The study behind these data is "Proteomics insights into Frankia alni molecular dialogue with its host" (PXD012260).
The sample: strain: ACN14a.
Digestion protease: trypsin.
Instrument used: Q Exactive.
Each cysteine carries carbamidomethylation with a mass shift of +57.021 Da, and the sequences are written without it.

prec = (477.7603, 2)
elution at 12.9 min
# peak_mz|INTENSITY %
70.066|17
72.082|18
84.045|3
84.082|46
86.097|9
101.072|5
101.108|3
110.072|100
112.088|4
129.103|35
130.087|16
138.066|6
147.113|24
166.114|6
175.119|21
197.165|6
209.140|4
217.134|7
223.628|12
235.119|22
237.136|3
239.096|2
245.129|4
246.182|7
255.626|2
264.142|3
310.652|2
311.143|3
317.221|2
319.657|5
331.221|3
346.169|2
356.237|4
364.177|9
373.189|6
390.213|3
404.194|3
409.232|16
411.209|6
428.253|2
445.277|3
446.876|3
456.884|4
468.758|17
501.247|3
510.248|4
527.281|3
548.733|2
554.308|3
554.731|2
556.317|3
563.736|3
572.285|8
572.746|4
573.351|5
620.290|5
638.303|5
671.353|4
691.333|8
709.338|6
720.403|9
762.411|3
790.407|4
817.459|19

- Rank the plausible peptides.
  HPFQQAVK
Conf.: high

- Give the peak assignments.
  [(110.07, "immonium H"), (84.08, "immonium K-NH3"), (129.10, "y1-H2O"), (147.11, "y1"), (235.12, "b2"), (817.46, "y7"), (72.08, "immonium V"), (468.76, "parent-H2O++"), (70.07, "immonium P"), (409.23, "y7++"), (130.09, "y1-NH3"), (364.18, "b3-H2O"), (720.40, "y6"), (572.29, "internal PFQQA"), (691.33, "b6-H2O"), (217.13, "internal PF-CO"), (246.18, "y2"), (373.19, "internal PFQ"), (709.34, "b6"), (101.07, "immonium Q"), (620.29, "b5-H2O"), (638.30, "b5"), (319.66, "b5++"), (671.35, "internal PFQQAV"), (790.41, "b7-H2O"), (245.13, "internal PF"), (510.25, "b4"), (84.05, "immonium Q-NH3"), (501.25, "internal PFQQ"), (556.32, "y5-NH3"), (101.11, "immonium K"), (404.19, "internal FQQ"), (311.14, "b5-NH3++"), (445.28, "y4"), (255.63, "b4++"), (310.65, "b5-H2O++"), (428.25, "y4-NH3"), (317.22, "y3"), (346.17, "b6-H2O++")]

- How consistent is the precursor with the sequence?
  Theory gives m/z 477.7614; the error is then -2.4 ppm.

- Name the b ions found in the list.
  b2, b4, b5 and b6.

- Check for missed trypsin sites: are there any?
  Zero.